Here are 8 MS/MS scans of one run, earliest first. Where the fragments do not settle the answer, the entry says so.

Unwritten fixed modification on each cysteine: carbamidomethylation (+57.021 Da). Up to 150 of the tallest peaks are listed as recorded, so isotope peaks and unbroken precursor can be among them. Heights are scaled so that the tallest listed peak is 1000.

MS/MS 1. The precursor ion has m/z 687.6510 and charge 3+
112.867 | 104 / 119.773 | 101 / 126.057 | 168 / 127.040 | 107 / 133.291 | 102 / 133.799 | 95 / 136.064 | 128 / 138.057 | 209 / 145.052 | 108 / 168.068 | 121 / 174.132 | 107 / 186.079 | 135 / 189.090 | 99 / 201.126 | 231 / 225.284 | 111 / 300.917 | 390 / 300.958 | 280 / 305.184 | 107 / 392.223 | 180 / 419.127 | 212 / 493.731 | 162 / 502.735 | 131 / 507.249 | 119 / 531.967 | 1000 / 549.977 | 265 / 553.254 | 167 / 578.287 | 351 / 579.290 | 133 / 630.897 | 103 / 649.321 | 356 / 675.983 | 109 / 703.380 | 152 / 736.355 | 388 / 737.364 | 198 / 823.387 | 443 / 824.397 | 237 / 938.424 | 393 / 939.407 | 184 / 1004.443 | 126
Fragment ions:
b2	201.13
y3	305.18
y4	392.22
b10-H2O^2	502.74
y5	507.25
b11-H2O^2	553.25
y6	578.29
y6 M+1	579.29
y7	649.32
y8	736.36
y8 M+1	737.36
y9	823.39
y9 M+1	824.40
y10	938.42
Best hit: VTDKTDSSSTTDSSAADSSAK (prob. 90%)

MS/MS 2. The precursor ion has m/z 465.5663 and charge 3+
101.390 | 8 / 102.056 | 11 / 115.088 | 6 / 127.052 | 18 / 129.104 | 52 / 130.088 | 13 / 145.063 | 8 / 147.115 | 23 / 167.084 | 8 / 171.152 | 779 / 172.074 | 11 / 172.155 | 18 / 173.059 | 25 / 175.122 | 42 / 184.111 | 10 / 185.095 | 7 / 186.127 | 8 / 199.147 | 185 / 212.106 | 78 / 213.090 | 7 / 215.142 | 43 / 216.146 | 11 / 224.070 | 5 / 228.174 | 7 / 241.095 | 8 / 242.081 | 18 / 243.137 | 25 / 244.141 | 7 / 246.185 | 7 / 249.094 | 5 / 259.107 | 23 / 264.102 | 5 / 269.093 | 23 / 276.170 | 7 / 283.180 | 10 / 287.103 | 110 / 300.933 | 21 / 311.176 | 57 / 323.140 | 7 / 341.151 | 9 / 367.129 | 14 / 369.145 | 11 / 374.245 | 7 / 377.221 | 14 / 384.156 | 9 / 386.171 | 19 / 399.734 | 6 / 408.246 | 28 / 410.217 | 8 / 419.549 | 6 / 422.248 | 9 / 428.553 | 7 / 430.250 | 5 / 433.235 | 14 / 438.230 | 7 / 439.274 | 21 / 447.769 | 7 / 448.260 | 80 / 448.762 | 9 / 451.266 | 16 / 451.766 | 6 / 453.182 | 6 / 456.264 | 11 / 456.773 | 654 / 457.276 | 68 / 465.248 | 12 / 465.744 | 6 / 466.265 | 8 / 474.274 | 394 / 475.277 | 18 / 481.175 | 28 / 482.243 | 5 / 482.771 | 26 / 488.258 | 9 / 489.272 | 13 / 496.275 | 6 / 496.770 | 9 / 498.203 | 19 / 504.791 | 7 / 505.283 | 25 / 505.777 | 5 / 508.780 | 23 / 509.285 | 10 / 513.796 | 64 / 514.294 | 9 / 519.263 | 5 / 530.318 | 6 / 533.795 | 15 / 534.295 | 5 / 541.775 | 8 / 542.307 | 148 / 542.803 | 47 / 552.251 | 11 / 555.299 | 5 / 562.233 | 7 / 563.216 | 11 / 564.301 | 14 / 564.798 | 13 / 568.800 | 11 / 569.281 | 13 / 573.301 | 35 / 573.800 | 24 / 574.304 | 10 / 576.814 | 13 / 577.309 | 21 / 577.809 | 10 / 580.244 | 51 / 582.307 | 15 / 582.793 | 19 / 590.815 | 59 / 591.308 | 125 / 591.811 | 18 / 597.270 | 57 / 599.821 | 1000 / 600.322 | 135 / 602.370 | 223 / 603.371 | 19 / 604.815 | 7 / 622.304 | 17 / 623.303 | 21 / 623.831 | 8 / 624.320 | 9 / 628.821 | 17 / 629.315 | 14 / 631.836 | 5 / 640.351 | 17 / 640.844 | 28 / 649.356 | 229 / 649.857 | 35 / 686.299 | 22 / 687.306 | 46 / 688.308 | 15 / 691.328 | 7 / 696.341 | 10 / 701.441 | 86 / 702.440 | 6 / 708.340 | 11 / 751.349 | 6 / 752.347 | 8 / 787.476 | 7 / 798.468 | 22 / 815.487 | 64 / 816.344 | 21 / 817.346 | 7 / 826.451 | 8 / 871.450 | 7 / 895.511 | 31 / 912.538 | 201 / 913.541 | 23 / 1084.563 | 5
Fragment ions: none
Best hit: unassigned

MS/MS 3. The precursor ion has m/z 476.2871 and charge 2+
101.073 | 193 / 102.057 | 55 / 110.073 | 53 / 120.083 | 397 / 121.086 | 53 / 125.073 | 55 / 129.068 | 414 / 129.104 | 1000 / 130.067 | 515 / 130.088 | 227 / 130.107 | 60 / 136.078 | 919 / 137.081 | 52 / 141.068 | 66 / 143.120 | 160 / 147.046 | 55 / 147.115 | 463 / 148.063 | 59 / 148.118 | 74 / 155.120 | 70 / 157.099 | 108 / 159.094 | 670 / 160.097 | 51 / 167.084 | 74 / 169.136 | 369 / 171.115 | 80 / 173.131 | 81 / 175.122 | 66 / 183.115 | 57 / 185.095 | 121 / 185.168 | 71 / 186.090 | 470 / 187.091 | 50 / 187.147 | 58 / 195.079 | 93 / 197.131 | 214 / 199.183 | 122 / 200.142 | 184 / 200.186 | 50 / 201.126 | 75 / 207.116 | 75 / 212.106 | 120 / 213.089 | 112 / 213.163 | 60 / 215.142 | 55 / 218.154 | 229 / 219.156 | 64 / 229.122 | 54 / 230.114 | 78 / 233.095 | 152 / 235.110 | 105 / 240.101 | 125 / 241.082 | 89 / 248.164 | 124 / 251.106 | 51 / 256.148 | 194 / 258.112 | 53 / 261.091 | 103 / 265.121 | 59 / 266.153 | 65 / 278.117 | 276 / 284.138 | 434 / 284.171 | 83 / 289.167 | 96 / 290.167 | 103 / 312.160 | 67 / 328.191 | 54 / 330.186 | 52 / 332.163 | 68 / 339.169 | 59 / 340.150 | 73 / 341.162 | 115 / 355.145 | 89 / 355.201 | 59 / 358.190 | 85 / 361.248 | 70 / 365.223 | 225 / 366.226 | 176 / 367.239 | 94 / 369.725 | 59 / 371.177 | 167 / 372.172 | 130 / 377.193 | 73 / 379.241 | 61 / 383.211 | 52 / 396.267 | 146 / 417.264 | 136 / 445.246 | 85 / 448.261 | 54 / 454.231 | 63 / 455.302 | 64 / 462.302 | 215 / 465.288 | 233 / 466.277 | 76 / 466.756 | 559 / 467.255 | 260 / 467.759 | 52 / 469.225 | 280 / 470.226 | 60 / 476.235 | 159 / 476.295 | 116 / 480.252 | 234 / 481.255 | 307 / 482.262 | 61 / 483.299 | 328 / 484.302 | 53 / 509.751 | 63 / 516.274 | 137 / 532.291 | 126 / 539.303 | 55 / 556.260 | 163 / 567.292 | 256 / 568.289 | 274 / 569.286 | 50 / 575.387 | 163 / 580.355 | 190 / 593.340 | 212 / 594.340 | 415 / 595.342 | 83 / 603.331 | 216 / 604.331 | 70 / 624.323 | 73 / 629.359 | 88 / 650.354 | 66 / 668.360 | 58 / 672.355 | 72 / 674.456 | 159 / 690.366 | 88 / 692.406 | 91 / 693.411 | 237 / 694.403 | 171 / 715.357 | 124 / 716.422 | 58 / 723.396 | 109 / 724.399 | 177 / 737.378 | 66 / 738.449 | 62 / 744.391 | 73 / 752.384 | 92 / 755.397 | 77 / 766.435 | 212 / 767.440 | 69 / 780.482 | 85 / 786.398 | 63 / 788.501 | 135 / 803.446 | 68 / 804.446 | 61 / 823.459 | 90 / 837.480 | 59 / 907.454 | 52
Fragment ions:
y1-H2O	129.10
y1-NH3	130.09
y1-H2O M+1	130.11
immonium Y	136.08
immonium Y M+1	137.08
y1	147.12
y1 M+1	148.12
y2	248.16
b2-NH3	261.09
b2	278.12
y3	361.25
b3	377.19
y4	462.30
y5	575.39
y6	674.46
y7	788.50
Best hit: YNVITLTK (prob. 90%)
Probable co-eluting peptide: QEVLDFAK [z=2] - y2 218.15, b2 258.11, y3 365.22, y4 480.25, y5 593.34, y6 692.41

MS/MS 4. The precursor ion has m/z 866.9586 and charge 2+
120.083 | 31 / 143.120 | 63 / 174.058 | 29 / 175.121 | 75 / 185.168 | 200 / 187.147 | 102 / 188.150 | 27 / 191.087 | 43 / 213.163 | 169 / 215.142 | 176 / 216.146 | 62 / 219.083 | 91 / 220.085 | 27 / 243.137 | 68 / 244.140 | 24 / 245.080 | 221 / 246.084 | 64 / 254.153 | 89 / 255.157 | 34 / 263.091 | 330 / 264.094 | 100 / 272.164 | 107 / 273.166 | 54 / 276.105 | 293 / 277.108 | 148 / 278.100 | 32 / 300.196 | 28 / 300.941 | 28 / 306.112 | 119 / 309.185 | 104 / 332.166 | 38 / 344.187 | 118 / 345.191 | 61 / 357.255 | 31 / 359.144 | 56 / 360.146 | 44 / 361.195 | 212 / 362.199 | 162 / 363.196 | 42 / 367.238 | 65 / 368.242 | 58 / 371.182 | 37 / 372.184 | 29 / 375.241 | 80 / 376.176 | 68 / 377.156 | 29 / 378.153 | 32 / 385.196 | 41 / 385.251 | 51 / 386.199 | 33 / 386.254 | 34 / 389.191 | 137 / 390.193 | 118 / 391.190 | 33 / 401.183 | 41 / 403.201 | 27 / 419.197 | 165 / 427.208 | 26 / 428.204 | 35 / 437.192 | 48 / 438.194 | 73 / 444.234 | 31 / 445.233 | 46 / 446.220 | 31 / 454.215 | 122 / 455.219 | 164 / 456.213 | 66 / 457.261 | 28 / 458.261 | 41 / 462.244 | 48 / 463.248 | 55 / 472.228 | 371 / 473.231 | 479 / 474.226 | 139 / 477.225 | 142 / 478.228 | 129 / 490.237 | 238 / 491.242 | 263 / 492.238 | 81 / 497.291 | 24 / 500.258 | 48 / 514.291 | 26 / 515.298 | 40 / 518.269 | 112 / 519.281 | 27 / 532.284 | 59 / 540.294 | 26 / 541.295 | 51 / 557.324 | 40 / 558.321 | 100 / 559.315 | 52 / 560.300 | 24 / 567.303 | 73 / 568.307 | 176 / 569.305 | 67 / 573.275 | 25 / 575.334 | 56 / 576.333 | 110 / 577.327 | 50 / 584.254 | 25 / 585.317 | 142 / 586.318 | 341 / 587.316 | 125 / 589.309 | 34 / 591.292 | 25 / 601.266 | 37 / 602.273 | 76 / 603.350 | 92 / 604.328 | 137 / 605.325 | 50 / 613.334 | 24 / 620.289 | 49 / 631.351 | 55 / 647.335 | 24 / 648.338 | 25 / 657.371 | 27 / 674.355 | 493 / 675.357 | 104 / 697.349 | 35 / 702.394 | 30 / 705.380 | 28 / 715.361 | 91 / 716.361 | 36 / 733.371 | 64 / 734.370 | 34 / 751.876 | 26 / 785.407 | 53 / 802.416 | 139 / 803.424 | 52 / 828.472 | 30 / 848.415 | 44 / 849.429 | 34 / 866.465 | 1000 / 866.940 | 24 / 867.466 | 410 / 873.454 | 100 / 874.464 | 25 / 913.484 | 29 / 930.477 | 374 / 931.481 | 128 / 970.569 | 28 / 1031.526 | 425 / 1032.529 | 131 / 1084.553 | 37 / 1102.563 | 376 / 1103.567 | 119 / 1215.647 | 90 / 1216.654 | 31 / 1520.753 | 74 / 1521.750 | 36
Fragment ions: none
Best hit: unassigned

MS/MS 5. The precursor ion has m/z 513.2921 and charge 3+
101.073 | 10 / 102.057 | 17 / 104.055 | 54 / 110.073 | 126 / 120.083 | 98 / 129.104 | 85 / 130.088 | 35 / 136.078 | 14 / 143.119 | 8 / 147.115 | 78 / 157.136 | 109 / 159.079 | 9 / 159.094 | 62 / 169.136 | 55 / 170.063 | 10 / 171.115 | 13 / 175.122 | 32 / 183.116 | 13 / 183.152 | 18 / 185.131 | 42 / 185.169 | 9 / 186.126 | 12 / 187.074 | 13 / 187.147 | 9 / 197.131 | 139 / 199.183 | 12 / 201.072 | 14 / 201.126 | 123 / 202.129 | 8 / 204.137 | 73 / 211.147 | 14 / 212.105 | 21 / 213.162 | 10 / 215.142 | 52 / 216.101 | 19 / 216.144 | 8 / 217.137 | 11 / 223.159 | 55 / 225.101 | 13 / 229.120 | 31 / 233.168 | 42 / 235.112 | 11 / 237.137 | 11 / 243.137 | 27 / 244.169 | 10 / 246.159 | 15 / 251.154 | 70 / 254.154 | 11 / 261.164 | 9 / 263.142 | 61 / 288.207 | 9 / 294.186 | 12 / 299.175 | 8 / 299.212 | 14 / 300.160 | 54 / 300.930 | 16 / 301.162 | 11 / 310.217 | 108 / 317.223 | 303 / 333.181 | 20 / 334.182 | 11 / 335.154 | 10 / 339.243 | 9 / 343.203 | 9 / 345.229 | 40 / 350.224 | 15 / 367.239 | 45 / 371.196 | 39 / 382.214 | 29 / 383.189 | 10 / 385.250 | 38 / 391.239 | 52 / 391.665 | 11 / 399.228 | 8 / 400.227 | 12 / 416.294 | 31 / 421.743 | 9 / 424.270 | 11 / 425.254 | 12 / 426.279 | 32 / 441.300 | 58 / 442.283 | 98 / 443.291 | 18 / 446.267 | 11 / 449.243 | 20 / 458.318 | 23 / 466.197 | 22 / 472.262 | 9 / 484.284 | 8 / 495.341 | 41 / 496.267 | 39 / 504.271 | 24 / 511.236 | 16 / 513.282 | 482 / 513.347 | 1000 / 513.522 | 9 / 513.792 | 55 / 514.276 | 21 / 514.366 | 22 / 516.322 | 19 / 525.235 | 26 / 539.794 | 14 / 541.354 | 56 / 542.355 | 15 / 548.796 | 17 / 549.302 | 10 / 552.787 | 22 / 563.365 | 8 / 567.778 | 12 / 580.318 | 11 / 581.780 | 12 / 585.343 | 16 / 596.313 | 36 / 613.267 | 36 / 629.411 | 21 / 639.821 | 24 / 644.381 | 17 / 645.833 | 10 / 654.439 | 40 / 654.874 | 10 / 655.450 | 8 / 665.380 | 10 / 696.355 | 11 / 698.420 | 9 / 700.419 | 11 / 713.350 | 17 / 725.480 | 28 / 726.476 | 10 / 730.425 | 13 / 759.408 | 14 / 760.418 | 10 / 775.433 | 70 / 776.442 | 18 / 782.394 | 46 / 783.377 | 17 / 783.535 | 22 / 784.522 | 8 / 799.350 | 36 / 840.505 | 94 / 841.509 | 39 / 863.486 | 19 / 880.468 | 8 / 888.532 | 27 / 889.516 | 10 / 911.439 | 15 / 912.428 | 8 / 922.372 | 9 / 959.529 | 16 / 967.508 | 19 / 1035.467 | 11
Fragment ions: none
Best hit: no confident match

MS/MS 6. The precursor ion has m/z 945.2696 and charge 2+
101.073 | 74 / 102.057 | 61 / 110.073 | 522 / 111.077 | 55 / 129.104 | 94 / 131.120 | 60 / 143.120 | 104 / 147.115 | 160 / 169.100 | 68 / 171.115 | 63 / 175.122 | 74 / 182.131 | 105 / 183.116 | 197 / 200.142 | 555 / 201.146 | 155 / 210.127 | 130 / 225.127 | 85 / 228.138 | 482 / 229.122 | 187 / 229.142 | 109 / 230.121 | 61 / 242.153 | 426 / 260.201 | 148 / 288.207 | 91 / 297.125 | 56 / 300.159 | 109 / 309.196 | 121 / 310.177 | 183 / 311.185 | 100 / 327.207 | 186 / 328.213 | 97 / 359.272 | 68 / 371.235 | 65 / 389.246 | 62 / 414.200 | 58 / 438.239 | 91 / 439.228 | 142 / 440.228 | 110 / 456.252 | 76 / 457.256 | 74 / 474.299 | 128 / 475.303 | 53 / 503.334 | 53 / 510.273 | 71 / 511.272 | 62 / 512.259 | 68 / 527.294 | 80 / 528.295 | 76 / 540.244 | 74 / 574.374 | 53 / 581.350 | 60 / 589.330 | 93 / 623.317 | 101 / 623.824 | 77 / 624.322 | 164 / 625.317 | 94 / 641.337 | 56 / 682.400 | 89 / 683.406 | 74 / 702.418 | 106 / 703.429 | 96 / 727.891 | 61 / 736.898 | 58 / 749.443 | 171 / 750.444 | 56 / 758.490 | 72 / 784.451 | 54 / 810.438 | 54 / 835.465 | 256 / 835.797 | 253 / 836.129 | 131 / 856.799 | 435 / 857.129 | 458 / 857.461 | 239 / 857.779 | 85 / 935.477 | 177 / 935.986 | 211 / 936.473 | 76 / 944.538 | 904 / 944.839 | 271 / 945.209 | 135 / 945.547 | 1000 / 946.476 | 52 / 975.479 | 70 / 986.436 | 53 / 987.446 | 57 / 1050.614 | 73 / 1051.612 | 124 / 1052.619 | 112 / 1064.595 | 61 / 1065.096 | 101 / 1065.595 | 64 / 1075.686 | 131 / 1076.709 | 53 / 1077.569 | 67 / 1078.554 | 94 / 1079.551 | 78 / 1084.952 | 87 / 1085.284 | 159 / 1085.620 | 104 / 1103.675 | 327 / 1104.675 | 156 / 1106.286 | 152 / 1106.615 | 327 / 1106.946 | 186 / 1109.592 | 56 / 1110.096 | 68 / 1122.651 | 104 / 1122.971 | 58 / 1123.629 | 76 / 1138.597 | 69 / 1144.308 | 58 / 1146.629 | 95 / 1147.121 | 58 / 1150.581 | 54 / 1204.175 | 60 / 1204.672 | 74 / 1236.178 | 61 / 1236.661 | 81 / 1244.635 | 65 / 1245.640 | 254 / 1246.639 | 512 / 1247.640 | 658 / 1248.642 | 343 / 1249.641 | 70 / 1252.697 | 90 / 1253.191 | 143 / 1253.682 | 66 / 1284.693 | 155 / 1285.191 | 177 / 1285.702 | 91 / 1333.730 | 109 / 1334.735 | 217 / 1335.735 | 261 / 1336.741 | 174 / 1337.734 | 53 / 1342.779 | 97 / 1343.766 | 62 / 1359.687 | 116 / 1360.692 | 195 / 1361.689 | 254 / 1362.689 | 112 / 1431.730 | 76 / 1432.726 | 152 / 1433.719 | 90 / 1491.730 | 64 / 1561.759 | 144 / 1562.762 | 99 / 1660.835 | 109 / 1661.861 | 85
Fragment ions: none
Best hit: not identified

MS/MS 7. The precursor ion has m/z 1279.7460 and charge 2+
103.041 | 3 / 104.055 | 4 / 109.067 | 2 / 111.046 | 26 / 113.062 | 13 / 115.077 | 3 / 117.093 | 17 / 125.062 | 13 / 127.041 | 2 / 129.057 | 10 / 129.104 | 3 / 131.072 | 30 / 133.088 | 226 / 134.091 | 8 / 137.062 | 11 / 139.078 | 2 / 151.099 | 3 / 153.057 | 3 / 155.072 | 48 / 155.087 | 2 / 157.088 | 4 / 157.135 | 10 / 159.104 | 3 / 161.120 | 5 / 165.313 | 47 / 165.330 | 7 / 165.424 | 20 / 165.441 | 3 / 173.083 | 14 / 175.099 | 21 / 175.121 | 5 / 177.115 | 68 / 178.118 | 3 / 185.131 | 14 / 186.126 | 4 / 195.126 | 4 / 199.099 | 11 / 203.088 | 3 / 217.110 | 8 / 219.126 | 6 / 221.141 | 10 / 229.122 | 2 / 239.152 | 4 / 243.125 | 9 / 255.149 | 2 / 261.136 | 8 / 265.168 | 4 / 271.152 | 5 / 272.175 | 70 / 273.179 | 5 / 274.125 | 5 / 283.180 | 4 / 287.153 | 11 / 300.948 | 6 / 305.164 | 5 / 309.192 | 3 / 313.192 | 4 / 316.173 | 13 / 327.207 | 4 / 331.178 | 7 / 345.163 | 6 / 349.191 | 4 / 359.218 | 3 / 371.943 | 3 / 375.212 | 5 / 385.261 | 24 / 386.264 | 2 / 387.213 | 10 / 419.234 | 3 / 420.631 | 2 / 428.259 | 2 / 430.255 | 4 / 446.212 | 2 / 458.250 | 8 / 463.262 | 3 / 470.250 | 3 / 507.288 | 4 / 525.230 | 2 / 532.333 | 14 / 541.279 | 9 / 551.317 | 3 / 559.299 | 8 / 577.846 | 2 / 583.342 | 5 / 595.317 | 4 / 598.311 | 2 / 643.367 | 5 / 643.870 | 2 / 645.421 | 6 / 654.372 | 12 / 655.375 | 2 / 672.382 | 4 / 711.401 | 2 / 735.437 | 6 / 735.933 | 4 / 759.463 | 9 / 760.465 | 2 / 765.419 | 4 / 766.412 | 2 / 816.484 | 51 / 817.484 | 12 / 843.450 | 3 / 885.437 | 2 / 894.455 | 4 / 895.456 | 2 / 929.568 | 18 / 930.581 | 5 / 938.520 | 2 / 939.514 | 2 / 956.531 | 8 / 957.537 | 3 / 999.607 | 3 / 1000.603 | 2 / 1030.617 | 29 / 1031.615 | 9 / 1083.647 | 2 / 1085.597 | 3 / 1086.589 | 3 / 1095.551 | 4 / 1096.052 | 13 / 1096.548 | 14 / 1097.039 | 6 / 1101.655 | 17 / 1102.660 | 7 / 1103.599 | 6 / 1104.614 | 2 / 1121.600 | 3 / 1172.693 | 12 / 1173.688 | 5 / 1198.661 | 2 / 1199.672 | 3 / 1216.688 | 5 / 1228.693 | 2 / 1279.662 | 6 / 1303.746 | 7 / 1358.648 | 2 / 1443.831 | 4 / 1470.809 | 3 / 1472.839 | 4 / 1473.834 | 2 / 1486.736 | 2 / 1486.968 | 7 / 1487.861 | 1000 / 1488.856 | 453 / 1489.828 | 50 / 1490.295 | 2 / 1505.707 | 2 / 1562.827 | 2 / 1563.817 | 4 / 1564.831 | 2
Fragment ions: none
Best hit: not identified

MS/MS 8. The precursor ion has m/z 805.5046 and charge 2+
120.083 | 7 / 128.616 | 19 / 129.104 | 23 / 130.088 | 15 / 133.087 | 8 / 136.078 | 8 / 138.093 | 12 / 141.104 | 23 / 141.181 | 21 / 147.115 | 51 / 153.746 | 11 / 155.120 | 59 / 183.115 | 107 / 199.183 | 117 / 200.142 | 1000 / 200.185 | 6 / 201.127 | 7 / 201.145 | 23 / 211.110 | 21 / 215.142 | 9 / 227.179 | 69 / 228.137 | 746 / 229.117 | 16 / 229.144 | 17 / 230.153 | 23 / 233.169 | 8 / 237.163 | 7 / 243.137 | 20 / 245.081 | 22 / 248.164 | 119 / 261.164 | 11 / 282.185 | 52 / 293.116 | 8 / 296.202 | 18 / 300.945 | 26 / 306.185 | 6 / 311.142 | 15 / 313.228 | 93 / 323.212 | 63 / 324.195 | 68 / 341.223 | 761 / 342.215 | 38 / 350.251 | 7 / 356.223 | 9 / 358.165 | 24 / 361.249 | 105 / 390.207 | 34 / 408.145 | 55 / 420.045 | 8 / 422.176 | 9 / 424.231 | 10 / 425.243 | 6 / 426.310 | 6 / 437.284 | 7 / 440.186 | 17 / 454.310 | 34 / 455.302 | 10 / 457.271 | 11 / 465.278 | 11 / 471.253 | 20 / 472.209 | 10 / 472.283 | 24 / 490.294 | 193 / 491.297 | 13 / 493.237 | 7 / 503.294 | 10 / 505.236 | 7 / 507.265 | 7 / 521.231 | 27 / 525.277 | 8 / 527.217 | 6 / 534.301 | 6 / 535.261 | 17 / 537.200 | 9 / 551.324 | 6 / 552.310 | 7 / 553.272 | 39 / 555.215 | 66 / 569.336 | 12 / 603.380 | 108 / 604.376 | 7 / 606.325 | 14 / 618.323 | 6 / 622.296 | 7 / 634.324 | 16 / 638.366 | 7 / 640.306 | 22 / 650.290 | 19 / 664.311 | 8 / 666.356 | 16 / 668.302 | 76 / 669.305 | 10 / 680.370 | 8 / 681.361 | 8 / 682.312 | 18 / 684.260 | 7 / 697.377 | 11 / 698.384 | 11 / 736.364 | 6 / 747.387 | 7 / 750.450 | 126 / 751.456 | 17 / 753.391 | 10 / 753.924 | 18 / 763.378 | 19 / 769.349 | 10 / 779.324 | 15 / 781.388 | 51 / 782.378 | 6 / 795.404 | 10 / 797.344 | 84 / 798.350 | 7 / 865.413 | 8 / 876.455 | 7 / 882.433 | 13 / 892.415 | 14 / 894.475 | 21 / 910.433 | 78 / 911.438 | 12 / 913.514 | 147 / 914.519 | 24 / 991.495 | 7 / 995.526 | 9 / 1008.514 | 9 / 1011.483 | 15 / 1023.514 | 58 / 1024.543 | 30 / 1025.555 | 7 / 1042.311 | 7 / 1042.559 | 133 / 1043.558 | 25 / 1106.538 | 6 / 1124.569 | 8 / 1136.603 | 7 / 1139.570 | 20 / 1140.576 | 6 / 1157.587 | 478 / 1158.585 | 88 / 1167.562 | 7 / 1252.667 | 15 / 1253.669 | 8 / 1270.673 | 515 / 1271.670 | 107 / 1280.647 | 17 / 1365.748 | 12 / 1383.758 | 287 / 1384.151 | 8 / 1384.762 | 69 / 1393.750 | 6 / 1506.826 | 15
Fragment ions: none
Best hit: unidentified

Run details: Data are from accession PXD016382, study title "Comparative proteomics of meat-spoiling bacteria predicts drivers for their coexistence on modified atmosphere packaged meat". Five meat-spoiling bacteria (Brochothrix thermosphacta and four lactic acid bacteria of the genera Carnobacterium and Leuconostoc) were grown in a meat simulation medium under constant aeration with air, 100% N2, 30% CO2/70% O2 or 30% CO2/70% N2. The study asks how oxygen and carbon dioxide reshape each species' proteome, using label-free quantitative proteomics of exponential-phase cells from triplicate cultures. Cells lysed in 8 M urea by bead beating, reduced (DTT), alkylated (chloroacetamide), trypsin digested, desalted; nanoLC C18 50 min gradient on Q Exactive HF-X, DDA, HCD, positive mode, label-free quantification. Proteolytic enzyme: trypsin. The instrument in this experiment was Q Exactive HF-X; ions were fragmented by HCD.